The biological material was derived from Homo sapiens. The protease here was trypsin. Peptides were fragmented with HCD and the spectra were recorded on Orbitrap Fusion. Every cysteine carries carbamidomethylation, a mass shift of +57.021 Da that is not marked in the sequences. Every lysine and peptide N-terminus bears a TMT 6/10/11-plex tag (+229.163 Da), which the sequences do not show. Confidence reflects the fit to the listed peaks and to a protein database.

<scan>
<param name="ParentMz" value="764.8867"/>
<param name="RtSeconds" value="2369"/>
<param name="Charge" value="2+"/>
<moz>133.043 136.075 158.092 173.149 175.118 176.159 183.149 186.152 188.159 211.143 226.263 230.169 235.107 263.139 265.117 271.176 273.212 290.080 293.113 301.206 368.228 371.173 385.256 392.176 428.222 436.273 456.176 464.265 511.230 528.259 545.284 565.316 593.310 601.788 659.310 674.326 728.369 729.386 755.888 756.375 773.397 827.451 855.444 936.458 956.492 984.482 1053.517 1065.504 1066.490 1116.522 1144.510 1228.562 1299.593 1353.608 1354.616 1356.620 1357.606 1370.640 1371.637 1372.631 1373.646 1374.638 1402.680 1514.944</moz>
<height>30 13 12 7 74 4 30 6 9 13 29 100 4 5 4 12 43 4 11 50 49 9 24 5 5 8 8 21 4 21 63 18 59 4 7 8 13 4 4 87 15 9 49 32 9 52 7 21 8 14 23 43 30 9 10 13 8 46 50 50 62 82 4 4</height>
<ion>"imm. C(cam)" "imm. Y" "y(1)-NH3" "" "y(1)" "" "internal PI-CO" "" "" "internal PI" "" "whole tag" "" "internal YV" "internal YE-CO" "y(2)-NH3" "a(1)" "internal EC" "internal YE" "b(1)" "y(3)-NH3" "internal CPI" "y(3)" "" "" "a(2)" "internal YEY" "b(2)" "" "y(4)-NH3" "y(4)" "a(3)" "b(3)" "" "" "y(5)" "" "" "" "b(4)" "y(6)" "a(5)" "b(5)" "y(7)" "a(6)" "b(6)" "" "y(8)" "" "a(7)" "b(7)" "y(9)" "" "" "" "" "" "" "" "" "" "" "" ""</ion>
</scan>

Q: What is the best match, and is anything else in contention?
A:
- AYEYVECPIR	confident

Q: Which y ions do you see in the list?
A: y1, y3, y4, y5, y6, y7, y8 and y9.

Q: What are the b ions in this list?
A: b1, b2, b3, b4, b5, b6 and b7.

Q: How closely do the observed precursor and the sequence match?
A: The calculated m/z is 764.8870, so the error is -0.4 ppm.